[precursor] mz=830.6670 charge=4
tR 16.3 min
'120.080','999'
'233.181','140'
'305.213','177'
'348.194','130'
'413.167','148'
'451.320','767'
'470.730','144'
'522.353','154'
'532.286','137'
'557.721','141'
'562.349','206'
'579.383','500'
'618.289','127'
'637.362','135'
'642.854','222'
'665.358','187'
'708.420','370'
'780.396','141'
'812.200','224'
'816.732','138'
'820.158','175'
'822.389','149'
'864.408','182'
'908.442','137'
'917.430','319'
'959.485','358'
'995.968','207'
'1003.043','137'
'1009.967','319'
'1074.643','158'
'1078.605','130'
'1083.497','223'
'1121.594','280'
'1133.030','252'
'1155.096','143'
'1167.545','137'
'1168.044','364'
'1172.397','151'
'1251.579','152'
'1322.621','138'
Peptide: (tmtpro)-C(cam)SLDQLDDAFHPEWFVSLFEQK(tmtpro)
Assignment confidence: very high, 99%
Alternative assignments: n/a
PTMs: a TMTpro tag on the N-terminus, carbamidomethylation on C1 and a TMTpro tag on K22
Error: -3.8 ppm
Bond coverage: 11 of 21
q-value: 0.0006
Protein match: Dysferlin (DYSF, O75923)
Protein positions: 1942-1963
Protein's organism: Homo sapiens
Measured neutral mass: 3318.639 Da
Labelled peaks:
120.080  imm F
305.213  intact tag
348.194  int SLF
451.320  y1+
562.349  y2-NH3+
579.383  y2+
637.362  a3+
642.854  y8-NH3++
665.358  b3+
708.420  y3+
780.396  b4+
908.442  b5+
1009.967  b14++
1083.497  b15++
1133.030  b16++
1167.545  b17-H2O++
1168.044  b17-NH3++
1251.579  b8+
1322.621  b9+

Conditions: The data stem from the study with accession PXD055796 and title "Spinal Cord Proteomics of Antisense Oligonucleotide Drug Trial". In terms of species, the sample is from Homo sapiens. Experimental condition: run type: fraction series; material: spinal cord tissue; extract: high-pH reversed-phase peptide fraction; fraction: 06. Enzyme: trypsin. Instrument: Orbitrap Astral; fragmentation: HCD.